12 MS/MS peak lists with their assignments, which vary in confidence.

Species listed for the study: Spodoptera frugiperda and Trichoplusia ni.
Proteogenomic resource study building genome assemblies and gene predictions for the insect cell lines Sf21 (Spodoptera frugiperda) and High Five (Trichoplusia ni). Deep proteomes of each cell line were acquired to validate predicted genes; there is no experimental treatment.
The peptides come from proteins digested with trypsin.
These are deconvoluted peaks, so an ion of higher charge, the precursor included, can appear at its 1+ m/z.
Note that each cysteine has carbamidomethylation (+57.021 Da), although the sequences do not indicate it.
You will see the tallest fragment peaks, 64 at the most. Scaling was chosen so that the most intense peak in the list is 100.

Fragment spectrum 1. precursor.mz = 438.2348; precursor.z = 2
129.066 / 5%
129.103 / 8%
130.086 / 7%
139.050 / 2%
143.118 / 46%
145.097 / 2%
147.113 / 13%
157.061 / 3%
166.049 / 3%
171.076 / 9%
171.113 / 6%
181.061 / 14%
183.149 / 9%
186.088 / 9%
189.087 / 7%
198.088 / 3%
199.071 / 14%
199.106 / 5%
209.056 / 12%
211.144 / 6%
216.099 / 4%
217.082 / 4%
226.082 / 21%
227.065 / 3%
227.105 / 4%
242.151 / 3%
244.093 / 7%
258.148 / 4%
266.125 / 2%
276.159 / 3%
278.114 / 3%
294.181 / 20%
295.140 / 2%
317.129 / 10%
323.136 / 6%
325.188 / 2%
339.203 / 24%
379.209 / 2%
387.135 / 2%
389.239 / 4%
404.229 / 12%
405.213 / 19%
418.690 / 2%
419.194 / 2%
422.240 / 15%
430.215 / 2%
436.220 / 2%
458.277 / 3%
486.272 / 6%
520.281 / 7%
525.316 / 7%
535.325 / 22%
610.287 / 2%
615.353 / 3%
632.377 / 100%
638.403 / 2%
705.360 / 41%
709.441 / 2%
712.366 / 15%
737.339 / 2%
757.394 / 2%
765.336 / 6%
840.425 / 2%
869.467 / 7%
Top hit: unknown

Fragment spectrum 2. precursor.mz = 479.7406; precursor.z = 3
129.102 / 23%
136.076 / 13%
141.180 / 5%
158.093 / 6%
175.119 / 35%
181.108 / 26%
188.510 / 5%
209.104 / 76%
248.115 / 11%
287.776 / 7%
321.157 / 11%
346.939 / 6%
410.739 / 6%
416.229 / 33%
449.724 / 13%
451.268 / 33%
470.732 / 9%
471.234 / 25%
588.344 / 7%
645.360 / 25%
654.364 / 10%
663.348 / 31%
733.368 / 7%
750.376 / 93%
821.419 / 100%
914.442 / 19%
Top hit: no reliable match

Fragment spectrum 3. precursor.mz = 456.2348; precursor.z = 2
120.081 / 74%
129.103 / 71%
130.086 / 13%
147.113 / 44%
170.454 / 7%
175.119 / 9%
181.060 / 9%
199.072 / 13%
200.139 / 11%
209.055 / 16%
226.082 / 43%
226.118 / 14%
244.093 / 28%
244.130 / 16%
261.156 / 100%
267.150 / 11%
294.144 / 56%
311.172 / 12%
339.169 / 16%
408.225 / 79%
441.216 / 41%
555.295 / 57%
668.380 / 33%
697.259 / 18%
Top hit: ENLFFNK
P(correct): 0.95
Next best: none close
Formula: C43H62N10O12
Matched intensity: 73%
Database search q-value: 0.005
Identified fragments:
120.081 / 74% = immonium F
129.103 / 71% = y1-H2O
130.086 / 13% = y1-NH3
147.113 / 44% = y1
170.454 / 7% = unassigned
175.119 / 9% = unassigned
181.060 / 9% = unassigned
199.072 / 13% = unassigned
200.139 / 11% = unassigned
209.055 / 16% = unassigned
226.082 / 43% = b2-H2O
226.118 / 14% = unassigned
244.093 / 28% = b2
244.130 / 16% = y2-NH3
261.156 / 100% = y2
267.150 / 11% = unassigned
294.144 / 56% = unassigned
311.172 / 12% = unassigned
339.169 / 16% = b3-H2O
408.225 / 79% = y3
441.216 / 41% = unassigned
555.295 / 57% = y4
668.380 / 33% = y5
697.259 / 18% = unassigned

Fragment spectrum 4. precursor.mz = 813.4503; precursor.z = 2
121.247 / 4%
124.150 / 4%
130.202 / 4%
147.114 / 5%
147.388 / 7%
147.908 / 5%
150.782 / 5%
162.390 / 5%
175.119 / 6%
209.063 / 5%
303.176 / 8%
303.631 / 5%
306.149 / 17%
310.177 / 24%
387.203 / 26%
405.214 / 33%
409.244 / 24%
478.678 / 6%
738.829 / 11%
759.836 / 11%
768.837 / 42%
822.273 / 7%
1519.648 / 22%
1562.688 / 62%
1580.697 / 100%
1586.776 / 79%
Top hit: unidentified

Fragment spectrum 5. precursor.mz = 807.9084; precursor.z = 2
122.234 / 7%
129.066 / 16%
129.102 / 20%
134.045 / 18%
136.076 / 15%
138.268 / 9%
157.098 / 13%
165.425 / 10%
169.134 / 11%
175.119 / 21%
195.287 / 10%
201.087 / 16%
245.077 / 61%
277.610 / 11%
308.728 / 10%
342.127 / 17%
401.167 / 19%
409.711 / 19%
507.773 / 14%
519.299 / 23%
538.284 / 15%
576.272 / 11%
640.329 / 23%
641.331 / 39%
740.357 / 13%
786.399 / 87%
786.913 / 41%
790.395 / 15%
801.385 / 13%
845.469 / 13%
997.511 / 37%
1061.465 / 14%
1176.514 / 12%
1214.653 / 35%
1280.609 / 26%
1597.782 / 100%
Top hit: no confident match

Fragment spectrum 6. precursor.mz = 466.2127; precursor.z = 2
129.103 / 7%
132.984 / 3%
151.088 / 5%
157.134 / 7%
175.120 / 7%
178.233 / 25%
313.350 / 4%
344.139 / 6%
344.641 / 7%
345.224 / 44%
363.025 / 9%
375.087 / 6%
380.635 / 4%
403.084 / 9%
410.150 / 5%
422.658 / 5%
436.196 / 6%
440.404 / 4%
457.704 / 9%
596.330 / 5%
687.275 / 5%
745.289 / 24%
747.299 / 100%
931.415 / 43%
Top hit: none found

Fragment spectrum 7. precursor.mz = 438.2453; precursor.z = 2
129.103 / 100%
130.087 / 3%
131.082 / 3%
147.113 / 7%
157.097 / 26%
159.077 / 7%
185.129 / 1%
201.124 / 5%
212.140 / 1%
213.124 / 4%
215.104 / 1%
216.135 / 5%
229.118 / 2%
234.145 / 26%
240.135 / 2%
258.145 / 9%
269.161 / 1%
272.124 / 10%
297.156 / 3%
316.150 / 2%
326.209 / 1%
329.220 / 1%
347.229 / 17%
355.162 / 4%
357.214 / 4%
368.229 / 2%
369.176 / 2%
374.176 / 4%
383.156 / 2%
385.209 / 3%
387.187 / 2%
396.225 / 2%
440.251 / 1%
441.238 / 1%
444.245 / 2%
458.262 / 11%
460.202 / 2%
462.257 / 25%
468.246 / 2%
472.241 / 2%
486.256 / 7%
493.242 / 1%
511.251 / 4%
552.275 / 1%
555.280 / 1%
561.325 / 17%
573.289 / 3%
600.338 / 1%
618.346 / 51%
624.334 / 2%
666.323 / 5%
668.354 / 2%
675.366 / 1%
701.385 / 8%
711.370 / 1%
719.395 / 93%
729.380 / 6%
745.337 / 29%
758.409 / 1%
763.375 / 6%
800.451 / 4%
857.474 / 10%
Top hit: GVTGVDISK
P(correct): 0.99
Next best: none close
Formula: C37H66N10O14
Matched intensity: 80%
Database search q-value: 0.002
Identified fragments:
129.103 / 100% = a2
130.087 / 3% = y1-NH3
131.082 / 3% = internal TG-CO
147.113 / 7% = y1
157.097 / 26% = b2
159.077 / 7% = internal TG
185.129 / 1% = unassigned
201.124 / 5% = internal VT
212.140 / 1% = unassigned
213.124 / 4% = unassigned
215.104 / 1% = internal VD
216.135 / 5% = y2-H2O
229.118 / 2% = internal DI
234.145 / 26% = y2
240.135 / 2% = b3-H2O
258.145 / 9% = b3
269.161 / 1% = unassigned
272.124 / 10% = internal GVD
297.156 / 3% = b4-H2O
316.150 / 2% = internal DIS
326.209 / 1% = unassigned
329.220 / 1% = y3-H2O
347.229 / 17% = y3
355.162 / 4% = unassigned
357.214 / 4% = internal VTGV
368.229 / 2% = unassigned
369.176 / 2% = unassigned
374.176 / 4% = unassigned
383.156 / 2% = unassigned
385.209 / 3% = internal GVDI
387.187 / 2% = unassigned
396.225 / 2% = b5-H2O
440.251 / 1% = unassigned
441.238 / 1% = unassigned
444.245 / 2% = y4-H2O
458.262 / 11% = unassigned
460.202 / 2% = unassigned
462.257 / 25% = y4
468.246 / 2% = unassigned
472.241 / 2% = unassigned
486.256 / 7% = unassigned
493.242 / 1% = unassigned
511.251 / 4% = b6-H2O
552.275 / 1% = unassigned
555.280 / 1% = unassigned
561.325 / 17% = y5
573.289 / 3% = unassigned
600.338 / 1% = y6-H2O
618.346 / 51% = y6
624.334 / 2% = b7-H2O
666.323 / 5% = unassigned
668.354 / 2% = unassigned
675.366 / 1% = unassigned
701.385 / 8% = y7-H2O
711.370 / 1% = b8-H2O
719.395 / 93% = y7
729.380 / 6% = b8
745.337 / 29% = unassigned
758.409 / 1% = unassigned
763.375 / 6% = unassigned
800.451 / 4% = y8-H2O
857.474 / 10% = unassigned

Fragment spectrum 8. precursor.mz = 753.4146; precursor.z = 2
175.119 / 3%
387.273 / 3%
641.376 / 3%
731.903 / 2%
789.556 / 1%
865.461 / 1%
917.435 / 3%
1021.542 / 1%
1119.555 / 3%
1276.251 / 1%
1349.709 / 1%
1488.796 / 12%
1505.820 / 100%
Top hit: RGNTLVPHEDVIR
P(correct): 0.90
Next best: none close
Formula: C64H108N22O20
Matched intensity: 85%
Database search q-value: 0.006
Protein match: Uncharacterized protein C05D11.1-like (LOC113501061, A0A7E5WAX2)
Residues: 590-602
Identified fragments:
175.119 / 3% = y1
387.273 / 3% = y3
641.376 / 3% = b6
731.903 / 2% = unassigned
789.556 / 1% = unassigned
865.461 / 1% = y7
917.435 / 3% = unassigned
1021.542 / 1% = unassigned
1119.555 / 3% = b10
1276.251 / 1% = unassigned
1349.709 / 1% = y12
1488.796 / 12% = unassigned
1505.820 / 100% = precursor

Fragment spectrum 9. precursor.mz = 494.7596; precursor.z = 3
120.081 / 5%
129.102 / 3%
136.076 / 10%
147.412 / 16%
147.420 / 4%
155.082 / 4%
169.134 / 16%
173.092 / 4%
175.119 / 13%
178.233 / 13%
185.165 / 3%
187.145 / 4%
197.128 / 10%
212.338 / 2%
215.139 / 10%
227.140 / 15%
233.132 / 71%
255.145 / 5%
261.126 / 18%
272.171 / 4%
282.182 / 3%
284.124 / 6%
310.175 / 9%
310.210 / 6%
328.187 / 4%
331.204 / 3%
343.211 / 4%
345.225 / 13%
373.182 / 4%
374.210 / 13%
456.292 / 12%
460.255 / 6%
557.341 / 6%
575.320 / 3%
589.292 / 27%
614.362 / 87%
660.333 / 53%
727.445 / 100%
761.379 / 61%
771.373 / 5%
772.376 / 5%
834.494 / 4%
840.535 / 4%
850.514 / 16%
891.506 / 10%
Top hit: not identified

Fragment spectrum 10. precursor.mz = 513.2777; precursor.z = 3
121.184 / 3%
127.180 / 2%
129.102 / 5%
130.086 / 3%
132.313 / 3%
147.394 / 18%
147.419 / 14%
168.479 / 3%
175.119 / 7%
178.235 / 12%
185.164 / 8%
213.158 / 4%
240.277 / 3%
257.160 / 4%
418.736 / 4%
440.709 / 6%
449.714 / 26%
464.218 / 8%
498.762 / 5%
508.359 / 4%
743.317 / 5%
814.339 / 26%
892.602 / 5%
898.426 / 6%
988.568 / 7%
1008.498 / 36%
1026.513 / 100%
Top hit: unassigned

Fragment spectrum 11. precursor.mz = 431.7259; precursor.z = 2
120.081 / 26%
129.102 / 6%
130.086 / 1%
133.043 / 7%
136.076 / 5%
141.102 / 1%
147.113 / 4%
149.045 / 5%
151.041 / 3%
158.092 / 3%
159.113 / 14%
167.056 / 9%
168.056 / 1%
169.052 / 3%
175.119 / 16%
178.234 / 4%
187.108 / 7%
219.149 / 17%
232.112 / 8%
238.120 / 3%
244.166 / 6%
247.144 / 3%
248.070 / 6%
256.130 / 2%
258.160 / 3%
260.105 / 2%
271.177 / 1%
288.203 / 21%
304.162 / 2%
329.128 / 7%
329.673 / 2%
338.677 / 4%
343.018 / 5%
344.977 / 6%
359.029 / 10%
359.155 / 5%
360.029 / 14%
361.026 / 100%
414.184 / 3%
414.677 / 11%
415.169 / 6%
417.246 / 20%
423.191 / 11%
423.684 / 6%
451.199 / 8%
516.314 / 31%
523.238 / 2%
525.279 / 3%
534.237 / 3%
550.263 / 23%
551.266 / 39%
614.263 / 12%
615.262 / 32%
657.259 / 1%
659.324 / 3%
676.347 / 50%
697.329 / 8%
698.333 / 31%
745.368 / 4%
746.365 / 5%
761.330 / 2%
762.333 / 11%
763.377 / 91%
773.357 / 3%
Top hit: VSCVELR
P(correct): 0.98
Next best: none close
Formula: C35H63N11O12S
Matched intensity: 37%
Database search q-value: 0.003
Identified fragments:
120.081 / 26% = unassigned
129.102 / 6% = unassigned
130.086 / 1% = unassigned
133.043 / 7% = immonium C(cam)
136.076 / 5% = unassigned
141.102 / 1% = unassigned
147.113 / 4% = unassigned
149.045 / 5% = unassigned
151.041 / 3% = unassigned
158.092 / 3% = y1-NH3
159.113 / 14% = a2
167.056 / 9% = unassigned
168.056 / 1% = unassigned
169.052 / 3% = unassigned
175.119 / 16% = y1
178.234 / 4% = unassigned
187.108 / 7% = b2
219.149 / 17% = unassigned
232.112 / 8% = unassigned
238.120 / 3% = unassigned
244.166 / 6% = unassigned
247.144 / 3% = unassigned
248.070 / 6% = unassigned
256.130 / 2% = unassigned
258.160 / 3% = unassigned
260.105 / 2% = unassigned
271.177 / 1% = y2-NH3
288.203 / 21% = y2
304.162 / 2% = unassigned
329.128 / 7% = b3-H2O
329.673 / 2% = y5-H2O 2+
338.677 / 4% = y5 2+
343.018 / 5% = unassigned
344.977 / 6% = unassigned
359.029 / 10% = unassigned
359.155 / 5% = unassigned
360.029 / 14% = unassigned
361.026 / 100% = unassigned
414.184 / 3% = unassigned
414.677 / 11% = unassigned
415.169 / 6% = unassigned
417.246 / 20% = y3
423.191 / 11% = unassigned
423.684 / 6% = unassigned
451.199 / 8% = unassigned
516.314 / 31% = y4
523.238 / 2% = unassigned
525.279 / 3% = unassigned
534.237 / 3% = unassigned
550.263 / 23% = unassigned
551.266 / 39% = unassigned
614.263 / 12% = unassigned
615.262 / 32% = unassigned
657.259 / 1% = unassigned
659.324 / 3% = y5-NH3
676.347 / 50% = y5
697.329 / 8% = unassigned
698.333 / 31% = unassigned
745.368 / 4% = y6-H2O
746.365 / 5% = unassigned
761.330 / 2% = unassigned
762.333 / 11% = unassigned
763.377 / 91% = y6
773.357 / 3% = unassigned

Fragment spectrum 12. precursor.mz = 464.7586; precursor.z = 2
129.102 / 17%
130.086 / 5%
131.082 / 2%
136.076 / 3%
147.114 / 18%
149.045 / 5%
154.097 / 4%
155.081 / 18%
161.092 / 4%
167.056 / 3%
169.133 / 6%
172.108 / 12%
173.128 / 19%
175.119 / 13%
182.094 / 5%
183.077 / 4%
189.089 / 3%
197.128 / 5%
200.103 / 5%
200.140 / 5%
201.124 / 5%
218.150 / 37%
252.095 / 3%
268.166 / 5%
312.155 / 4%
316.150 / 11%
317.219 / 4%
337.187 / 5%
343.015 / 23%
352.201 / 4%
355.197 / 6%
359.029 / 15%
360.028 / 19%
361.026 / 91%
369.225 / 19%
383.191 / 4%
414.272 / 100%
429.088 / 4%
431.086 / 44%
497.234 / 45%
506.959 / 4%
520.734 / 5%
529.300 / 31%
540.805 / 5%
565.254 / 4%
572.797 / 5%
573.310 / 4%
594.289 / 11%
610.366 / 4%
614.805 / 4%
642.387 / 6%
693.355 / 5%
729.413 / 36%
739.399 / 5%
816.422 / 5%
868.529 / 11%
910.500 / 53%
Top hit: QASLDPVAK
P(correct): 0.99
Next best: none close
Formula: C40H69N11O14
Matched intensity: 48%
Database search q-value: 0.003
Identified fragments:
129.102 / 17% = y1-H2O
130.086 / 5% = y1-NH3
131.082 / 2% = unassigned
136.076 / 3% = unassigned
147.114 / 18% = y1
149.045 / 5% = unassigned
154.097 / 4% = unassigned
155.081 / 18% = unassigned
161.092 / 4% = unassigned
167.056 / 3% = unassigned
169.133 / 6% = internal PV-CO
172.108 / 12% = a2
173.128 / 19% = unassigned
175.119 / 13% = unassigned
182.094 / 5% = b2-H2O
183.077 / 4% = b2-NH3
189.089 / 3% = unassigned
197.128 / 5% = internal PV
200.103 / 5% = b2
200.140 / 5% = y2-H2O
201.124 / 5% = y2-NH3
218.150 / 37% = y2
252.095 / 3% = unassigned
268.166 / 5% = internal PVA
312.155 / 4% = internal DPV
316.150 / 11% = internal SLD
317.219 / 4% = y3
337.187 / 5% = unassigned
343.015 / 23% = unassigned
352.201 / 4% = unassigned
355.197 / 6% = unassigned
359.029 / 15% = unassigned
360.028 / 19% = unassigned
361.026 / 91% = unassigned
369.225 / 19% = unassigned
383.191 / 4% = b4-NH3
414.272 / 100% = y4
429.088 / 4% = unassigned
431.086 / 44% = unassigned
497.234 / 45% = b5-H2O
506.959 / 4% = unassigned
520.734 / 5% = unassigned
529.300 / 31% = y5
540.805 / 5% = unassigned
565.254 / 4% = unassigned
572.797 / 5% = unassigned
573.310 / 4% = unassigned
594.289 / 11% = b6-H2O
610.366 / 4% = unassigned
614.805 / 4% = unassigned
642.387 / 6% = y6
693.355 / 5% = b7-H2O
729.413 / 36% = y7
739.399 / 5% = unassigned
816.422 / 5% = unassigned
868.529 / 11% = unassigned
910.500 / 53% = unassigned